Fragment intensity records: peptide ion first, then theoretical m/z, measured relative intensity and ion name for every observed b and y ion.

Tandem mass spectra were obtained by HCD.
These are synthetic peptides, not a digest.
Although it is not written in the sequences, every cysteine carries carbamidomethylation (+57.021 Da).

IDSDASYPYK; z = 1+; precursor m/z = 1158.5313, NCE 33
147.113 14 y1
229.118 6 b2
310.176 30 y2
316.150 3 b3
407.229 100 y3
431.177 6 b4
502.214 3 b5
570.292 19 y4
589.246 3 b6
657.324 6 y5
728.361 6 y6
752.310 1 b7
930.420 4 y8
1045.447 1 y9

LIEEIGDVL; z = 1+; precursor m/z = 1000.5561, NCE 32
227.175 52 b2
231.170 3 y2
356.218 44 b3
403.219 1 y4
485.261 100 b4
516.303 6 y5
598.345 10 b5
645.345 1 y6
655.366 3 b6
770.393 15 b7
869.461 4 b8

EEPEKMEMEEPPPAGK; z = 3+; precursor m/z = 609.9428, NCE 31
147.113 15 y1
204.134 7 y2
235.142 3 y5^2+
259.092 20 b2
275.171 3 y3
283.668 42 y6^2+
372.224 18 y4
469.277 36 y5
502.707 10 b8^2+
566.330 100 y6
672.320 9 y12^2+
695.372 7 y7
736.842 3 y13^2+
785.368 55 y14^2+
824.415 10 y8
873.366 4 b7
1004.406 20 b8
1084.498 6 y10
1215.538 6 y11

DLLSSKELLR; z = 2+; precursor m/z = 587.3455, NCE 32
175.119 11 y1
229.118 61 b2
288.203 3 y2
329.716 3 y5^2+
342.202 13 b3
373.232 5 y6^2+
401.287 8 y3
416.748 29 y7^2+
429.234 4 b4
473.290 53 y8^2+
529.832 15 y9^2+
530.330 23 y4
658.425 15 y5
745.457 35 y6
773.404 1 b7
832.489 100 y7
945.573 36 y8

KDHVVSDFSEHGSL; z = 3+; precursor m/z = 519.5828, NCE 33
110.071 100 imm(H)
132.102 78 y1
191.098 2 b3^2+
219.134 54 y2
240.632 15 b4^2+
244.129 9 b2
290.166 21 b5^2+
333.682 5 b6^2+
381.188 65 b3
388.682 5 y7^2+
391.196 17 b7^2+
413.214 44 y4
464.730 4 b8^2+
480.257 81 b4
508.246 32 b9^2+
542.257 23 y5
579.325 15 b5
629.289 52 y6
641.297 11 b11^2+
666.357 4 b6
669.807 4 b12^2+
713.323 5 b13^2+
714.823 43 y13^2+
776.357 25 y7
781.384 17 b7
891.384 15 y8
978.416 26 y9
1144.527 4 b10

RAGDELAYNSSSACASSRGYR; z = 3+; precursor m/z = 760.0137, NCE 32
175.119 50 y1
400.194 75 b4
713.358 50 b7
875.402 25 y16^2+
876.421 25 b8
939.924 100 y17^2+
1061.466 50 y20^2+

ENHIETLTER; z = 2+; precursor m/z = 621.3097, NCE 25
175.119 8 y1
244.093 3 b2
304.162 2 y2
381.152 39 b3
405.209 8 y3
494.236 20 b4
499.767 100 y8^2+
518.293 6 y4
556.788 21 y9^2+
619.341 24 y5
623.278 8 b5
724.326 3 b6
748.384 69 y6
837.410 2 b7
861.468 44 y7
998.527 9 y8
1067.500 1 b9

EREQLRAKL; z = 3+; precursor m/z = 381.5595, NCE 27
132.102 25 y1
260.197 2 y2
286.151 4 b2
331.234 3 y3
406.722 18 b6^2+
415.194 4 b3
429.264 2 y7^2+
442.241 17 b7^2+
487.335 3 y4
506.288 100 b8^2+
543.252 7 b4
600.419 3 y5
857.520 2 y7

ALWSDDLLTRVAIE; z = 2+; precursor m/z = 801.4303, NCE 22
148.060 9 y1
185.128 13 b2
261.145 56 y2
332.182 14 y3
371.208 11 b3
431.250 11 y4
458.240 5 b4
573.267 4 b5
586.309 33 b10^2+
587.351 15 y5
635.843 48 b11^2+
671.362 100 b12^2+
688.294 3 b6
688.399 24 y6
709.370 35 y12^2+
727.904 41 b13^2+
914.462 5 b8
914.567 3 y8
1015.509 5 b9
1029.594 10 y9
1144.621 9 y10
1171.611 13 b10
1231.653 19 y11
1270.679 23 b11
1341.716 55 b12
1417.732 5 y12
1454.800 4 b13

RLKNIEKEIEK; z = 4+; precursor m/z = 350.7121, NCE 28
147.113 97 y1
256.669 29 b4^2+
259.145 8 y6^3+
270.192 88 b2
276.155 43 y2
313.211 11 b5^2+
323.692 8 y5^2+
337.870 14 b8^3+
377.732 11 b6^2+
388.213 16 y6^2+
389.239 51 y3
398.287 96 b3
415.247 100 y10^3+
444.755 28 y7^2+
501.777 13 y8^2+
506.301 25 b8^2+
512.330 34 b4
518.282 46 y4
562.843 5 b9^2+
625.414 7 b5
646.377 43 y5
754.457 21 b6
775.420 55 y6